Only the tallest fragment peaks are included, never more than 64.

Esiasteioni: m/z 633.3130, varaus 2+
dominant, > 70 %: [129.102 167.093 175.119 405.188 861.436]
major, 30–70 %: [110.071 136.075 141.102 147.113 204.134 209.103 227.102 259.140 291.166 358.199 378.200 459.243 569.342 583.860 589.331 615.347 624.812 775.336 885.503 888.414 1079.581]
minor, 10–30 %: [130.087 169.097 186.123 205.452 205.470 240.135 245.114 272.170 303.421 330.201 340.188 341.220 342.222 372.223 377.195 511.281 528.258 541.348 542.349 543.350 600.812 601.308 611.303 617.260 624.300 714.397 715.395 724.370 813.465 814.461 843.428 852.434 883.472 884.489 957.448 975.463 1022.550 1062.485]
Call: GPRM[Oxidation]WMISSGK [likely] / GPRMWM[Oxidation]ISSGK [long shot]
The fragments leave the site open.
Protein: Isoform 5 of Calmodulin-like protein 4 (CALML4, Q96GE6-5)
Peaks accounted for (top candidate):
y1-H2O: 129.102
y4: 378.200
y1: 147.113
y2: 204.134
b7: 888.414
b6: 775.336
y3: 291.166
parent-H2O^2: 624.300
y1-NH3: 130.087
y2-H2O: 186.123
b8-H2O: 957.448
b9: 1062.485
parent-CH4SO^2: 601.308

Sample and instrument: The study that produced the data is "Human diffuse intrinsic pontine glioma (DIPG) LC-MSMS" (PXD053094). Source species: Homo sapiens. Proteolytic enzyme: trypsin. Fragment spectra were generated by HCD and measured on Q Exactive HF.